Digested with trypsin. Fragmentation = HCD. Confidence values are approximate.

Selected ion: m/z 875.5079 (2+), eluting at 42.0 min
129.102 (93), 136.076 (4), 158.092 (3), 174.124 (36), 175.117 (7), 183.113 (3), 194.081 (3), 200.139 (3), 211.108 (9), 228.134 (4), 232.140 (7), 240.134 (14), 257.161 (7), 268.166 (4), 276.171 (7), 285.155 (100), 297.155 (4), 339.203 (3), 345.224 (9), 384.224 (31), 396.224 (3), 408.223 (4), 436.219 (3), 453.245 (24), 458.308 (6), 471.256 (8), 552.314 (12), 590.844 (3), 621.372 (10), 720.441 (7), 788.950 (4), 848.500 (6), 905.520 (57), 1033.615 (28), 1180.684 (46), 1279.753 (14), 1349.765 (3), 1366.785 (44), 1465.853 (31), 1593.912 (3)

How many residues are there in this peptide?
15 residues long.

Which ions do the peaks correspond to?
a1+ = 129.102; immonium Y = 136.076; y1-NH3+ = 158.092; y1+ = 175.117; int QV-CO = 200.139; int QV = 228.134; y2+ = 232.140; a2+ = 257.161; int FK = 276.171; b2+ = 285.155; y3+ = 345.224; b3+ = 384.224; b4-H2O+ = 453.245; y4+ = 458.308; b4+ = 471.256; b5-H2O+ = 552.314; y10++ = 590.844; y5+ = 621.372; y6+ = 720.441; y14-NH3++ = 788.950; y7+ = 848.500; y8+ = 905.520; y9+ = 1033.615; y10+ = 1180.684; y11+ = 1279.753; y12-NH3+ = 1349.765; y12+ = 1366.785; y13+ = 1465.853; y14+ = 1593.912

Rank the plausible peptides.
[+57.0215]-VQVSVFKGQVYILGR - very likely